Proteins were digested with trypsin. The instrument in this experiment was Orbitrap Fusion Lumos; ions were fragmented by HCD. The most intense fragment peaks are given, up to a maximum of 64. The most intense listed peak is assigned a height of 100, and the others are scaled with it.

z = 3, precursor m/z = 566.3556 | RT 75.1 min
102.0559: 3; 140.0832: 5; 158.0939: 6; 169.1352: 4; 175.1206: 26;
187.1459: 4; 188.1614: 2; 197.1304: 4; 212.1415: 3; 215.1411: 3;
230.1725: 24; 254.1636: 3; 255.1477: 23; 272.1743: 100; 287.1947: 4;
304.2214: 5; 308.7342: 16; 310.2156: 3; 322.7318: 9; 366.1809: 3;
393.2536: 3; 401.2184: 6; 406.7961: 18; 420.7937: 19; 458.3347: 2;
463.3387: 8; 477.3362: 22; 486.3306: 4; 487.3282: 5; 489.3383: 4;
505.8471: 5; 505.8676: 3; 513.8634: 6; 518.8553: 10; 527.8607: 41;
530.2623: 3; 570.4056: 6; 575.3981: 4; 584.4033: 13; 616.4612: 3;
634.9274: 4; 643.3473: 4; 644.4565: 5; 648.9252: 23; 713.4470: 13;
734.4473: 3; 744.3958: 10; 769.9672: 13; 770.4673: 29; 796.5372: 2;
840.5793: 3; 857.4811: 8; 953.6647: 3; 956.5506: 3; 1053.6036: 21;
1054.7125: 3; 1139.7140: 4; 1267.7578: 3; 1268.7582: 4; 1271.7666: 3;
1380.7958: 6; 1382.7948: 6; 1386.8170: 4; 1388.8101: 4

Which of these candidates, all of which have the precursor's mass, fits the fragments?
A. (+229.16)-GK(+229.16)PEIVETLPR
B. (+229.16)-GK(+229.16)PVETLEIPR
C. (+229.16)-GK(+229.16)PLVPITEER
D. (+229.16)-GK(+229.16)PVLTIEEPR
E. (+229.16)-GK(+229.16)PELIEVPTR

Option D, (+229.16)-GK(+229.16)PVLTIEEPR.

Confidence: high
Assignments: 272.1743 -> y2, 527.8607 -> b6 2+, 175.1206 -> y1, 230.1725 -> cleaved tag, 255.1477 -> y2-NH3, 648.9252 -> b8 2+, 477.3362 -> b5 2+, 1053.6036 -> y9, 420.7937 -> b4 2+, 584.4033 -> b7 2+, 713.4470 -> b9 2+, 518.8553 -> b6-H2O 2+, 744.3958 -> y6, 322.7318 -> b2 2+, 857.4811 -> y7, 401.2184 -> y3, 158.0939 -> y1-NH3, 644.4565 -> b2, 643.3473 -> y5, 169.1352 -> int PV-CO, 575.3981 -> b7-H2O 2+, 197.1304 -> int PV, 287.1947 -> b1, 187.1459 -> int LT-CO, 254.1636 -> y2-H2O, 530.2623 -> y4, 840.5793 -> b4, 1054.7125 -> b6, 215.1411 -> int LT, 310.2156 -> int PVL, 616.4612 -> a2, 953.6647 -> b5, 956.5506 -> y8, 102.0559 -> Imm-E